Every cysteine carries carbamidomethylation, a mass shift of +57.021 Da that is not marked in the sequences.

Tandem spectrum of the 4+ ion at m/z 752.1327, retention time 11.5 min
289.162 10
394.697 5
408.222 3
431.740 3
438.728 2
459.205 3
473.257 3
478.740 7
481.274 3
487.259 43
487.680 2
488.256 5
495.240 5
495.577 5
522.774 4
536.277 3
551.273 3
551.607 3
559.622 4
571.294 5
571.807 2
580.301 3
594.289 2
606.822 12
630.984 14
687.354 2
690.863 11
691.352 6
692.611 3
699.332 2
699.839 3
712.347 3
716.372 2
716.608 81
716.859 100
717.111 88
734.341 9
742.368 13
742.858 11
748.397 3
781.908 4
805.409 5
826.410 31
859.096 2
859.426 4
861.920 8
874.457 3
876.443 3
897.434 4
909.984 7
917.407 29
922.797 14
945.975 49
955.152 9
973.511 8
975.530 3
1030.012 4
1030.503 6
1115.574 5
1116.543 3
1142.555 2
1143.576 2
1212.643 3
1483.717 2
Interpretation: AAPPEQKPQPAPAAPAPQAAAKPASSGGGDNR (99%)
Modified residues: none
Monoisotopic mass: 3004.5115 Da
Mass error: -3.3 ppm
Explained intensity: 36%
Taxon: Myxococcus xanthus
Peptide ends: one end was not made by the enzyme
Ions assigned:
| m/z | ion |
|---|---|
| 289.162 | y2 |
| 408.222 | internal PAPAA |
| 459.205 | y10^2+ |
| 495.240 | y16^3+ |
| 495.577 | y16^3+ 13C |
| 522.774 | b10^2+ |
| 551.273 | y18^3+ |
| 551.607 | y18^3+ 13C |
| 594.289 | b6 |
| 606.822 | b12^2+ |
| 630.984 | y21^3+ |
| 742.368 | y16^2+ |
| 826.410 | y18^2+ |
| 861.920 | y19^2+ |
| 874.457 | b18^2+ |
| 897.434 | y20^2+ |
| 909.984 | b19^2+ |
| 917.407 | y10 |
| 922.797 | y29^3+ |
| 945.975 | y21^2+ |
| 955.152 | y30^3+ |
| 1030.012 | y23^2+ |
| 1115.574 | b11 |
| 1116.543 | y12 |
| 1142.555 | y25^2+ |
| 1212.643 | b12 |
| 1483.717 | y16 |

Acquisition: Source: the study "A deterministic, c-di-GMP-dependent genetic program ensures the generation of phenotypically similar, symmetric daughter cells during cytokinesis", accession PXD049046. The specimen is from Myxococcus xanthus. Peptides were produced with trypsin as the protease. Instrument: Orbitrap Exploris 480 (fragmentation by HCD).